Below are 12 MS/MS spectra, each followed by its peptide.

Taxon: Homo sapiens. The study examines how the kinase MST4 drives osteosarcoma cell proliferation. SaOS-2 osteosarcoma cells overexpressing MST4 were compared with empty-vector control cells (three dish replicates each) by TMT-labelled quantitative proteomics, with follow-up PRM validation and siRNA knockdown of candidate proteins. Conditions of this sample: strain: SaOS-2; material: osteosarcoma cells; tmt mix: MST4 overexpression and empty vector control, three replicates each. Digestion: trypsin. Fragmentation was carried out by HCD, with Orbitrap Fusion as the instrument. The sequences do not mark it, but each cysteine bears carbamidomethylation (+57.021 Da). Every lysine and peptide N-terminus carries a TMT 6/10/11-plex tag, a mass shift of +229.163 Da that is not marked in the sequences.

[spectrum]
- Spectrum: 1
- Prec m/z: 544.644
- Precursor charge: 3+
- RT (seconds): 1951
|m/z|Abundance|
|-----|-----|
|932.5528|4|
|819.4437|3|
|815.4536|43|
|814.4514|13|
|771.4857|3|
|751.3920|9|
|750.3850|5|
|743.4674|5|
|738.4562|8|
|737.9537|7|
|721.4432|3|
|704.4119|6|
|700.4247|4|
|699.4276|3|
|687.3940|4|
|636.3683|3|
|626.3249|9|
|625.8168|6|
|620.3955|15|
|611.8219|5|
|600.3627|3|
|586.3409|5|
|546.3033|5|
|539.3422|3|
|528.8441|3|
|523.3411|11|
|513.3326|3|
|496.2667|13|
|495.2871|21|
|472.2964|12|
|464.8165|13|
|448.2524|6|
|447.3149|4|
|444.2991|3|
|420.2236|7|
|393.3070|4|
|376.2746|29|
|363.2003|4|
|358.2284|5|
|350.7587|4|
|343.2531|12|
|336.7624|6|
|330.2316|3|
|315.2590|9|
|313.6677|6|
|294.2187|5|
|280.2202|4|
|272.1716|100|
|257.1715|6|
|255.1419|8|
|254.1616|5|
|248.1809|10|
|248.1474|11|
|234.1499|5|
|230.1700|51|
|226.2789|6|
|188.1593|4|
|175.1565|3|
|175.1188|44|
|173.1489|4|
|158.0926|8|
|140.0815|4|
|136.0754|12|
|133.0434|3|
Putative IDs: {"QHMVNATPFK selected as M+1": 0.99}
Annotation: tag ion 230.1700 | b2^2 248.1474 | b3^2 313.6677 | a1 330.2316 | b1 358.2284 | b4^2 363.2003 | y1 376.2746 | b5^2 420.2236 | b2 495.2871 | y2 523.3411 | y3 620.3955 | b3 626.3249 | y4-NH3 704.4119 | y4 721.4432

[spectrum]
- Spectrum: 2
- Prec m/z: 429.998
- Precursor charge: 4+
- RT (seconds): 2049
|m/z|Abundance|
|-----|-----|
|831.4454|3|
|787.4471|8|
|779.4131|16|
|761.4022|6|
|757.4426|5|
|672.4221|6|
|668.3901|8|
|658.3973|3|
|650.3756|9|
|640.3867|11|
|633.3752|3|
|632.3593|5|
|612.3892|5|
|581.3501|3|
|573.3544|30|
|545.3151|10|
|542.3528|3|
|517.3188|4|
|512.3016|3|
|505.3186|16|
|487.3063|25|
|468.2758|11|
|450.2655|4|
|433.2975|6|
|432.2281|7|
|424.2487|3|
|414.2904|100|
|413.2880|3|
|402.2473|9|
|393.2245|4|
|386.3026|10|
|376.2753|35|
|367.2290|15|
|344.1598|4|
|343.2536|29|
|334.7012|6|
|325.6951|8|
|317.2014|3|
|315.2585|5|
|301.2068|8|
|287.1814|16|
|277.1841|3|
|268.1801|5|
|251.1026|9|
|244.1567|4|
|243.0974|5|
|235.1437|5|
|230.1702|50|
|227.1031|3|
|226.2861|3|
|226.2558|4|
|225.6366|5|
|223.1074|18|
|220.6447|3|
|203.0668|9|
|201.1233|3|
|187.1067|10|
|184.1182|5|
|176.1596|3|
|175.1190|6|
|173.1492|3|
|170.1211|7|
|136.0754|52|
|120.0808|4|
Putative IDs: {"HTLSYVDVGT(-18.01)GK": 0.85}
Annotation: Y immonium 136.0754 | b1^2 184.1182 | b2-H2O^2 225.6366 | tag ion 230.1702 | y4^2 287.1814 | b4-H2O^2 325.6951 | b4^2 334.7012 | b1 367.2290 | y1 376.2753 | y2 433.2975 | b2-H2O 450.2655 | b2 468.2758 | y4 573.3544 | b4-H2O 650.3756 | b4 668.3901 | y5 672.4221 | y6 787.4471 | b5 831.4454

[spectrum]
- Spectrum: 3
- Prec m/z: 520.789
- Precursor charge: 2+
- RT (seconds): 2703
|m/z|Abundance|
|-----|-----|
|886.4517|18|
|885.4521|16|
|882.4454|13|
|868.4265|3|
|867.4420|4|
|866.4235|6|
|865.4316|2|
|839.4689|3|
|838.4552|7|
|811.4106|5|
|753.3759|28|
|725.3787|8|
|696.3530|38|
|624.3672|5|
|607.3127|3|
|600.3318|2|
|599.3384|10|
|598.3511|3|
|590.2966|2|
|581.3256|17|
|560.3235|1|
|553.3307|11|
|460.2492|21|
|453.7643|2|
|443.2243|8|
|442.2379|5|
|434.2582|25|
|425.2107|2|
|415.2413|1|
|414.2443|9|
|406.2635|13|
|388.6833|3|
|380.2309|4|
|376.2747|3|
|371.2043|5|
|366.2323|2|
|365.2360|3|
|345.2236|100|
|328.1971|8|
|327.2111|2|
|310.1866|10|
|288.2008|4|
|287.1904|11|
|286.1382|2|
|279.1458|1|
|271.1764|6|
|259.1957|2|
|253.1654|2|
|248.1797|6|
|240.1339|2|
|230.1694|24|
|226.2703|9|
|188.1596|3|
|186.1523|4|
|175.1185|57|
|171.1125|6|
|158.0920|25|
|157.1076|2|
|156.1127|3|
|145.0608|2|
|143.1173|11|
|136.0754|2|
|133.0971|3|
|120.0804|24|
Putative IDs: {"GFFN(+0.98)GLR": 0.99}
Annotation: F immonium 120.0804 | internal GL-CO 143.1173 | y1-H2O 157.1076 | y1-NH3 158.0920 | internal GL 171.1125 | y1 175.1185 | tag ion 230.1694 | a1 259.1957 | y2-NH3 271.1764 | internal N(+0.98)GL 286.1382 | b1 287.1904 | y2 288.2008 | y3-H2O 327.2111 | y3-NH3 328.1971 | y3 345.2236 | a2 406.2635 | b2 434.2582 | y4-H2O 442.2379 | y4-NH3 443.2243 | y4 460.2492 | a3 553.3307 | b3 581.3256 | y5-NH3 590.2966 | y5 607.3127 | b4 696.3530 | a5 725.3787 | b5 753.3759

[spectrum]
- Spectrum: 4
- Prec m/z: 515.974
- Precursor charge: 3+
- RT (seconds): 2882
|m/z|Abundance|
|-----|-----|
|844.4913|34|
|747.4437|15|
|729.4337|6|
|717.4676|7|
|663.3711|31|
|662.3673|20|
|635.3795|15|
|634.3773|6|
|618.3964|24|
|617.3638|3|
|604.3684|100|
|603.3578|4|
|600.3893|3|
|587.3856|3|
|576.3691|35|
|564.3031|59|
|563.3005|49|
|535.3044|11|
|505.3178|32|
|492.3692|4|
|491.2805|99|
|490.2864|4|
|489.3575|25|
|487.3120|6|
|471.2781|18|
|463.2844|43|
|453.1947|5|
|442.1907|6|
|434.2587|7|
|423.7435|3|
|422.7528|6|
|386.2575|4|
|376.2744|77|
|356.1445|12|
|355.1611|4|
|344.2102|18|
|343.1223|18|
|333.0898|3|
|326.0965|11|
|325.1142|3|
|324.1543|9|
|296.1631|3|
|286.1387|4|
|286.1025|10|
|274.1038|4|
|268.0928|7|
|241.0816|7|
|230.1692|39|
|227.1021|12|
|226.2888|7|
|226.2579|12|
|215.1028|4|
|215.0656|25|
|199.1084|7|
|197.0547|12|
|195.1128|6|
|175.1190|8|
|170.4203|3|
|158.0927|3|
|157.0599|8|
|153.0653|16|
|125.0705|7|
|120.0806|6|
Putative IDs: {"GGFLPPEEIK selected as M+1": 0.99}
Annotation: F immonium 120.0806 | internal PP 195.1128 | internal PE-CO 199.1084 | internal PE 227.1021 | tag ion 230.1692 | internal PPE 324.1543 | b2 344.2102 | internal PEE 356.1445 | y1 376.2744 | y5^2 422.7528 | internal PPEE 453.1947 | a3 463.2844 | y6^2 471.2781 | y2 489.3575 | b3 491.2805 | a4 576.3691 | y3-H2O 600.3893 | b4 604.3684 | y3 618.3964 | y4-H2O 729.4337 | y4 747.4437 | y5 844.4913

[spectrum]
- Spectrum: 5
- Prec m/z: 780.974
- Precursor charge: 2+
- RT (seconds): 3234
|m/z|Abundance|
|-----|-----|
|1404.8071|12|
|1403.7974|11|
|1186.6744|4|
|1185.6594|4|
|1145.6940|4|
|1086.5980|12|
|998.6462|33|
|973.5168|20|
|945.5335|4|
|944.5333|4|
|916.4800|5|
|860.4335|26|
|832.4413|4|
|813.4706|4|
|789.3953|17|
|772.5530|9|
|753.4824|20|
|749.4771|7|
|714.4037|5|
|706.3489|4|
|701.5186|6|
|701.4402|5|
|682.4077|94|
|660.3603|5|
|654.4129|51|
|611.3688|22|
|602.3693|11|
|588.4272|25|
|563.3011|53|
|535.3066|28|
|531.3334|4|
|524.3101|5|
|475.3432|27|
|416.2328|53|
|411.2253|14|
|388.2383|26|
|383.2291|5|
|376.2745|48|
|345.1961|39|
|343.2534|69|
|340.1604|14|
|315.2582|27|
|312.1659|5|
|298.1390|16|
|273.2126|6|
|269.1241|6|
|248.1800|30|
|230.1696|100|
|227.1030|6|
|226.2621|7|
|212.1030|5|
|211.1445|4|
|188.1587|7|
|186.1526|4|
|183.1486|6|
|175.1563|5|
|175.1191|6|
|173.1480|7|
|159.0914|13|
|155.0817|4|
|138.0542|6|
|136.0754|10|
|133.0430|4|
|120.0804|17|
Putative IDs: {"DAFPEAIIVK": 0.99}
Annotation: F immonium 120.0804 | internal PE 227.1030 | tag ion 230.1696 | internal PEA 298.1390 | b1 345.1961 | y1 376.2745 | a2 388.2383 | internal PEAI 411.2253 | b2 416.2328 | y2 475.3432 | internal PEAII 524.3101 | a3 535.3066 | b3 563.3011 | y3 588.4272 | b4 660.3603 | y5 772.5530 | b5 789.3953 | a6 832.4413 | b6 860.4335 | b7 973.5168 | y7 998.6462 | b8 1086.5980 | b9 1185.6594

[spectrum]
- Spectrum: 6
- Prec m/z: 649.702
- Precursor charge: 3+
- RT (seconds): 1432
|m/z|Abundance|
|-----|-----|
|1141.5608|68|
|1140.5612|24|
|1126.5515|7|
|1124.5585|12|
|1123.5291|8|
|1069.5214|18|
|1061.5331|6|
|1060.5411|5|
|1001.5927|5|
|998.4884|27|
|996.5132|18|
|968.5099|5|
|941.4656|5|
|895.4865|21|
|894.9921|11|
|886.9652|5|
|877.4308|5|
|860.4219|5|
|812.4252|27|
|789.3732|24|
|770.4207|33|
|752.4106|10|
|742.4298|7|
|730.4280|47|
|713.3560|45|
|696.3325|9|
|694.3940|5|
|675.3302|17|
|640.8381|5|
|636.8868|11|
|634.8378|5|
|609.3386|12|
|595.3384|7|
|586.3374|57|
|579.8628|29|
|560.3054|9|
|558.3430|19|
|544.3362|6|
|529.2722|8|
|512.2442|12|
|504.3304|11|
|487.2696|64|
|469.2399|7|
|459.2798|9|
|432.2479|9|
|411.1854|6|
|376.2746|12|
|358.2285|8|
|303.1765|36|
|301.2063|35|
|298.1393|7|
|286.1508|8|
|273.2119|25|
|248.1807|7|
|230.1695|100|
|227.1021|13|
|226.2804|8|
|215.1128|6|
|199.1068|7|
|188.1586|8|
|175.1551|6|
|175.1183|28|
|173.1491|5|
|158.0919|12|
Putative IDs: {"AMQN(+0.98)NAKPEQK": 0.98}
Annotation: tag ion 230.1695 | a1 273.2119 | b1 301.2063 | y1 376.2746 | b2 432.2479 | y2 504.3304 | b3 560.3054 | y6^2 579.8628 | b7^2 609.3386 | y7^2 636.8868 | b4 675.3302 | y8^2 694.3940 | y4 730.4280 | b5 789.3732 | b6 860.4219

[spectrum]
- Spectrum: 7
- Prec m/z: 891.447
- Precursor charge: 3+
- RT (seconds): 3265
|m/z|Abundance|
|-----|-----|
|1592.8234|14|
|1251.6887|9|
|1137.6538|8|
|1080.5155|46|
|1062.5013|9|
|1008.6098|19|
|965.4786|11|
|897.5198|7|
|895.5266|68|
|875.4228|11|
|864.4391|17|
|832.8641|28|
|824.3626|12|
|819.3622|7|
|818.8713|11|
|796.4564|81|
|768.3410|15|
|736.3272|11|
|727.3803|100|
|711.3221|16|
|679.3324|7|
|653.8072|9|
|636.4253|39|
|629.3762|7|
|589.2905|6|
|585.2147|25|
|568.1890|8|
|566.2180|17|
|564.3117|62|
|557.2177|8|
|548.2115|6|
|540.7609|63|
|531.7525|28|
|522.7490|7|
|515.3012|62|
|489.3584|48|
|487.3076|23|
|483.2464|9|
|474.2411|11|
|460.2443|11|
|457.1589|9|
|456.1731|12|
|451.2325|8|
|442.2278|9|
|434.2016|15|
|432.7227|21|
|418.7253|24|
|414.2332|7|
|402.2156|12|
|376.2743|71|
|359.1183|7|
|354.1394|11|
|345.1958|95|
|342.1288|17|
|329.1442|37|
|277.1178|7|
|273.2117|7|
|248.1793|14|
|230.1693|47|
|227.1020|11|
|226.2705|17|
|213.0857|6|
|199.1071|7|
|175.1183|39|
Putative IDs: {"N(+0.98)GLPDHTDPEDNEIVCFLK": 0.99}
Annotation: internal PE-CO 199.1071 | internal PD 213.0857 | internal PE 227.1020 | tag ion 230.1693 | internal DPE 342.1288 | b1 345.1958 | internal DHT 354.1394 | internal EDN 359.1183 | y1 376.2743 | b2 402.2156 | b6^2 432.7227 | internal PEDN 456.1731 | internal DPED 457.1589 | b7-H2O^2 474.2411 | b7^2 483.2464 | a3 487.3076 | y2 489.3584 | b3 515.3012 | b8-H2O^2 531.7525 | b8^2 540.7609 | internal PDHTD 566.2180 | internal PEDNE 585.2147 | b9^2 589.2905 | y3 636.4253 | b10^2 653.8072 | b11^2 711.3221 | b5 727.3803 | b12^2 768.3410 | y4 796.4564 | b13^2 832.8641 | b6 864.4391 | y5 895.5266 | b7 965.4786 | y6 1008.6098 | b8-H2O 1062.5013 | b8 1080.5155 | y7 1137.6538 | y8 1251.6887 | y11 1592.8234

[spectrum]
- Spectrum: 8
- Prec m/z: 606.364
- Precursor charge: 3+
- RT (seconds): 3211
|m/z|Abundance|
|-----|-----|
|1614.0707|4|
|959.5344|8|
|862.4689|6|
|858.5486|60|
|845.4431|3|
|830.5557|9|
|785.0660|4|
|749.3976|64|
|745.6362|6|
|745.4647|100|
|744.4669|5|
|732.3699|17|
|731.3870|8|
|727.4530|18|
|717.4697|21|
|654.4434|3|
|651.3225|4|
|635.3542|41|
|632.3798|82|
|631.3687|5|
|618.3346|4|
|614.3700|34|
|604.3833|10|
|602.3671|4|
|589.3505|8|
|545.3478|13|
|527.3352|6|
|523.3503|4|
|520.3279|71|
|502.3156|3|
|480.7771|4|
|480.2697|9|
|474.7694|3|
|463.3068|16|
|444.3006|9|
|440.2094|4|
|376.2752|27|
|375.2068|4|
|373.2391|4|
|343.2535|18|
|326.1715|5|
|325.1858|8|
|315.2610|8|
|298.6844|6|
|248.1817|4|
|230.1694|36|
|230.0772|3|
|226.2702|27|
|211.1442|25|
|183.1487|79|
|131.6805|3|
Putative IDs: {"ITTSLLPINN(+0.98)GSK": 0.99}
Annotation: internal LP-CO 183.1487 | internal LP 211.1442 | internal NN(+0.98) 230.0772 | tag ion 230.1694 | a1 315.2610 | internal PIN 325.1858 | b1 343.2535 | y5^2 375.2068 | y1 376.2752 | b2 444.3006 | y2 463.3068 | y7^2 480.2697 | y3-H2O 502.3156 | y3 520.3279 | b3-H2O 527.3352 | b3 545.3478 | a4 604.3833 | b4-H2O 614.3700 | y4-NH3 618.3346 | b4 632.3798 | y4 635.3542 | a5 717.4697 | b5-H2O 727.4530 | y5-H2O 731.3870 | y5-NH3 732.3699 | b5 745.4647 | y5 749.3976 | a6 830.5557 | b6 858.5486 | y7 959.5344

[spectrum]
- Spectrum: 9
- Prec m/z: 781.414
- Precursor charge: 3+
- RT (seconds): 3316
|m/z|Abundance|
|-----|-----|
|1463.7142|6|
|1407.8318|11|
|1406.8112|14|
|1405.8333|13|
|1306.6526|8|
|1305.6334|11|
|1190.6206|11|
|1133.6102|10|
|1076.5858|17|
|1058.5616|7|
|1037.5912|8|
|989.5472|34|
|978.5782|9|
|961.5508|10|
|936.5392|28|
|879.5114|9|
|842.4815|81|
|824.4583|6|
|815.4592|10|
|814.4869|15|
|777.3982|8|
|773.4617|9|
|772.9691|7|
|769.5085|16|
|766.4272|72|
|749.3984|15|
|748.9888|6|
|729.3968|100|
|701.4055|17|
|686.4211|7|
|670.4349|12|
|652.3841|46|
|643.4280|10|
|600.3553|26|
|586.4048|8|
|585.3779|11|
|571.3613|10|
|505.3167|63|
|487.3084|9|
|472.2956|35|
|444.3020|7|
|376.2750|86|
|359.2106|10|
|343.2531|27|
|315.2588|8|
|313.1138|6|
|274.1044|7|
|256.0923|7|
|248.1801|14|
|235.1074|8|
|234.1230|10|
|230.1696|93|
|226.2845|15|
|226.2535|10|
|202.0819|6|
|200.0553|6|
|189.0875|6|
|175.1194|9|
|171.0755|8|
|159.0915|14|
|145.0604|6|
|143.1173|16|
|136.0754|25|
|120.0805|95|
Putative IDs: {"LEQELFSGGN(+0.98)TGINFEK": 0.98}
Annotation: F immonium 120.0805 | internal SG 145.0604 | internal SGG 202.0819 | tag ion 230.1696 | internal FS 235.1074 | internal GN(+0.98)T-H2O 256.0923 | internal GN(+0.98)T 274.1044 | a1 315.2588 | b1 343.2531 | y1 376.2750 | a2 444.3020 | b2 472.2956 | y2-H2O 487.3084 | y2 505.3167 | b3 600.3553 | y3 652.3841 | a4 701.4055 | b4 729.3968 | y4-NH3 749.3984 | y4 766.4272 | a5 814.4869 | b5 842.4815 | y5 879.5114 | y6 936.5392 | a6 961.5508 | b6 989.5472 | b7-H2O 1058.5616 | b7 1076.5858 | b8 1133.6102 | b9 1190.6206 | b12 1463.7142

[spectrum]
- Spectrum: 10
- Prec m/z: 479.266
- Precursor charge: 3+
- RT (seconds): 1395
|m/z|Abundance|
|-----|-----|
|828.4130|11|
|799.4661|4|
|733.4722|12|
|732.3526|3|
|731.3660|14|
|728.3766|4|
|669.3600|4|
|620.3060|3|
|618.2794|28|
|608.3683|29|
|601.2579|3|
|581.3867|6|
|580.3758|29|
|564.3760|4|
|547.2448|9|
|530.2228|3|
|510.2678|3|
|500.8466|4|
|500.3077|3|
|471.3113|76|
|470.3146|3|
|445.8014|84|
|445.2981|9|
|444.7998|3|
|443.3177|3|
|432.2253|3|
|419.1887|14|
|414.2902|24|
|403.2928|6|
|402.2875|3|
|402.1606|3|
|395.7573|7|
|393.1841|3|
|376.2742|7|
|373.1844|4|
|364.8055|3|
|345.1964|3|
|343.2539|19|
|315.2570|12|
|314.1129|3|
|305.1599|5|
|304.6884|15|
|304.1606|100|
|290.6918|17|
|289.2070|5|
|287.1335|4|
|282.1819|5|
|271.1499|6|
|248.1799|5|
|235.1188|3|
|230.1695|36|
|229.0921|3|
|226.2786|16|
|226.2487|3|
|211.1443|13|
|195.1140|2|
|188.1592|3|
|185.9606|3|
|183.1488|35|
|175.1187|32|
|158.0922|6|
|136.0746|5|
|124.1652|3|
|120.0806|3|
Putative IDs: {"IAGHPLAQN(+0.98)ER": 0.99}
Annotation: y1-NH3 158.0922 | y1 175.1187 | internal PL-CO 183.1488 | internal PL 211.1443 | tag ion 230.1695 | internal HP 235.1188 | internal PLA 282.1819 | y2-NH3 287.1335 | y2 304.1606 | b4^2 304.6884 | a1 315.2570 | b1 343.2539 | y3-NH3 402.1606 | b2 414.2902 | y3 419.1887 | a3 443.3177 | b3 471.3113 | y4-NH3 530.2228 | y4 547.2448 | a4 580.3758 | y5-NH3 601.2579 | b4 608.3683 | y5 618.2794 | y6 731.3660 | y7 828.4130

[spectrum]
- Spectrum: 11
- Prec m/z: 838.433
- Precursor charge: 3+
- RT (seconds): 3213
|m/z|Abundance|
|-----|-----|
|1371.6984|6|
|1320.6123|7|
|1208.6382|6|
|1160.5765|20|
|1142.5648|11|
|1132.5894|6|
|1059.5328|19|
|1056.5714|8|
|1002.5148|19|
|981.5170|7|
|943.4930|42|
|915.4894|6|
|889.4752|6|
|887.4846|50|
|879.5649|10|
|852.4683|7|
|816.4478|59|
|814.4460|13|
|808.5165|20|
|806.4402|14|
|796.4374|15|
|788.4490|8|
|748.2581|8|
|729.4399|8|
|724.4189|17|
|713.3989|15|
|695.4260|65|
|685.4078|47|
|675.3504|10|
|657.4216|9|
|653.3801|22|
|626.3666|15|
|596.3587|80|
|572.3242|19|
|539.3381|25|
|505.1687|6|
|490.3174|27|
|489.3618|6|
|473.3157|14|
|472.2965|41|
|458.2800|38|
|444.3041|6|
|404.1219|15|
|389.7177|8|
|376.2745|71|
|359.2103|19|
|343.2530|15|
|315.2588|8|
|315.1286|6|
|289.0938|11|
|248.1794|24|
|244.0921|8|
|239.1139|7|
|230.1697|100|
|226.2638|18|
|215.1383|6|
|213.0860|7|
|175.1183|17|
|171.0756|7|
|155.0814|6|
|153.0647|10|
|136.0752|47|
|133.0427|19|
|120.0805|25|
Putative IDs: {"IDNLMADGTCQDAAIVGYK": 0.99}
Annotation: C(cam) immonium 133.0427 | Y immonium 136.0752 | tag ion 230.1697 | internal QD 244.0921 | internal CQ 289.0938 | internal QDA 315.1286 | a1 315.2588 | b1 343.2530 | y1 376.2745 | internal CQD 404.1219 | b2 458.2800 | internal TCQD 505.1687 | y2 539.3381 | b3 572.3242 | y3 596.3587 | b4 685.4078 | y4 695.4260 | a5 788.4490 | y5 808.5165 | b5 816.4478 | b6 887.4846 | b7 1002.5148 | b8 1059.5328 | a9 1132.5894 | b9-H2O 1142.5648 | b9 1160.5765 | b10 1320.6123

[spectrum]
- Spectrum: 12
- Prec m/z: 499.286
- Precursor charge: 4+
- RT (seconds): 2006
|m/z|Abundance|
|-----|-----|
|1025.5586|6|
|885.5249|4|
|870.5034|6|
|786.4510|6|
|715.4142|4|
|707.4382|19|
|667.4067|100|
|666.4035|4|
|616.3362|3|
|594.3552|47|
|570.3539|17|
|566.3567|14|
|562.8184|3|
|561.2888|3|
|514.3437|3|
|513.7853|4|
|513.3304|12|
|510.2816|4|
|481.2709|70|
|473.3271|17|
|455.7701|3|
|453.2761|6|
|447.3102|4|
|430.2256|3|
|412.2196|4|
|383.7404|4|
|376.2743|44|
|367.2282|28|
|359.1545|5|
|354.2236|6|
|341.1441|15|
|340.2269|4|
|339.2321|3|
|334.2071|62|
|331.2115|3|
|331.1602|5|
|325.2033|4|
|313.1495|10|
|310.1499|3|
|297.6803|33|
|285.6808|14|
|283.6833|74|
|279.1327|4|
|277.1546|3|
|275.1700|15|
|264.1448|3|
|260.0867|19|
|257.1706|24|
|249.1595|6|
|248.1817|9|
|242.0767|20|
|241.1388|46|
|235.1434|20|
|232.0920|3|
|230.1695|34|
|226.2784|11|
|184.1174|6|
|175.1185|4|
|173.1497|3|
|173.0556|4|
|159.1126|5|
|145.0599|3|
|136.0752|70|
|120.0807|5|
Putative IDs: {"HNIIYVN(+0.98)GSVPGHK": 0.90}
Annotation: Y immonium 136.0752 | internal GS 145.0599 | internal N(+0.98)G 173.0556 | b1^2 184.1174 | tag ion 230.1695 | b2^2 241.1388 | internal N(+0.98)GS-H2O 242.0767 | internal IY-CO 249.1595 | y2^2 257.1706 | internal N(+0.98)GS 260.0867 | internal IY 277.1546 | y3^2 285.6808 | b3^2 297.6803 | y4^2 334.2071 | a1 339.2321 | b4^2 354.2236 | internal VN(+0.98)GS 359.1545 | b1 367.2282 | y1 376.2743 | y5^2 383.7404 | a2 453.2761 | y7^2 455.7701 | b2 481.2709 | y2 513.3304 | y9^2 562.8184 | a3 566.3567 | y3 570.3539 | b3 594.3552 | y4 667.4067 | b4 707.4382 | b5 870.5034 | y8 1025.5586